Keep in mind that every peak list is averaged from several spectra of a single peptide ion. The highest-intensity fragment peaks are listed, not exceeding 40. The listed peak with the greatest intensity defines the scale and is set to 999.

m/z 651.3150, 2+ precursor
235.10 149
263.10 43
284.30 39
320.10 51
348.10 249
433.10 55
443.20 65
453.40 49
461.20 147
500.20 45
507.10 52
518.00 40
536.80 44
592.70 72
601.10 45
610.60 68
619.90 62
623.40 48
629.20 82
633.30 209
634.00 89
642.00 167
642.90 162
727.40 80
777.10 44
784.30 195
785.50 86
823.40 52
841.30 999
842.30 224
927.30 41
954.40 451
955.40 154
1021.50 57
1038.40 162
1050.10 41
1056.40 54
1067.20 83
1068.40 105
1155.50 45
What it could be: {"M(+15.99)SLLGGGYC(+57.02)ISK": 0.99}
Molecular formula: C55H92N14O18S2
Monoisotopic mass: 1300.6155 Da
Share of listed intensity explained: 61%
Protein match: Retinol dehydrogenase 7 (Rdh7, P55006)
Protein positions: 169-180
Fragment ions: b2 = 235.10 | a3 = 320.10 | b3 = 348.10 | a4 = 433.10 | b4-H2O = 443.20 | b4 = 461.20 | b5-H2O = 500.20 | y4 = 507.10 | y6 = 727.40 | y7 = 784.30 | y8-H2O = 823.40 | y8 = 841.30 | y8 iso1 = 842.30 | a9 = 927.30 | y9 = 954.40 | b10 = 1068.40 | b11 = 1155.50

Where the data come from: Origin (species): Rattus norvegicus. Fragment ions were generated by CID. Fragment tolerance: 0.5 m/z.